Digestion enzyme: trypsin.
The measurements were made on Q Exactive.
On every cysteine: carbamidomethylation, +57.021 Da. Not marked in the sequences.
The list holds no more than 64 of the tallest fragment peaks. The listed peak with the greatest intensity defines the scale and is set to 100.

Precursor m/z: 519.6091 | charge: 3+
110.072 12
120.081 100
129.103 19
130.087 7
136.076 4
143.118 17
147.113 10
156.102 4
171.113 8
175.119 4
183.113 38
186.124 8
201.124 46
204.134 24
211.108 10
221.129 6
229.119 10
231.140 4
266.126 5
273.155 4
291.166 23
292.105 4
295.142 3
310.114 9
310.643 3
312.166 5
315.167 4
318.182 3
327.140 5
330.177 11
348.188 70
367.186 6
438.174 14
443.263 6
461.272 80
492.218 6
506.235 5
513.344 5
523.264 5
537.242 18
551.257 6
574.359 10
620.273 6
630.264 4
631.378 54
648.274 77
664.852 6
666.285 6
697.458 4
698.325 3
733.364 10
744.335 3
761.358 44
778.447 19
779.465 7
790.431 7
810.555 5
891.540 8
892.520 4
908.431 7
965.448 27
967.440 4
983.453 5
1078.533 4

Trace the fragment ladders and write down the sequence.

The precursor at m/z 519.6091 with charge 3+ has a neutral mass of 1555.805 Da.

y ions in order from the C-terminus, measured from water plus a proton (19.018):
y1 147.113: +128.095 = K
y2 204.134: +57.021 = G
y3 291.166: +87.032 = S
y4 348.188: +57.022 = G
y5 461.272: +113.084 = L/I
y6 574.359: +113.087 = L/I
y7 631.378: +57.019 = G
y8 778.447: +147.069 = F
Gap between the last y ion and the whole peptide (MH+): 778.37 = an open gap

Reading the b ions from the N-terminus, with a proton (1.007) as the start:
b2 229.119: +228.112 = a gap that may be D + L/I, or E + V, or M + P (this step gives no order)
b ion 666.285: +437.166 = an open gap
b ion 983.453: +317.168 = an open gap

Between the cleavages of b 666.285 and y 778.447, by the precursor mass: 113.09 = L/I

Result: [228.112][437.166]LFGLLGSGK, incomplete where a mass is shown. Any L could be I.

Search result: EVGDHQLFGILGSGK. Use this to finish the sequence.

228.112 = EV (calculated 228.111)
437.166 = GDHQ (calculated 437.166)
Calculated mass 1555.799 Da; observed 1555.805 Da.

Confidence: firm
Peaks accounted for:
mz,ion
110.072,immonium H
120.081,immonium F
129.103,y1-H2O+
130.087,y1-NH3+
143.118,internal-GI-CO
147.113,y1+
171.113,internal-GI
186.124,y2-H2O+
201.124,a2+
204.134,y2+
211.108,b2-H2O+
229.119,b2+
231.140,y5++
266.126,internal-HQ
273.155,y3-H2O+
291.166,y3+
310.114,internal-GDH
315.167,internal-LGSG
318.182,internal-LFG
330.177,y4-H2O+
348.188,y4+
438.174,internal-GDHQ
443.263,y5-H2O+
461.272,y5+
574.359,y6+
631.378,y7+
648.274,b6-H2O+
664.852,y13++
666.285,b6+
761.358,b7-H2O+
778.447,y8+
908.431,b8-H2O+
965.448,b9-H2O+
983.453,b9+
1078.533,b10-H2O+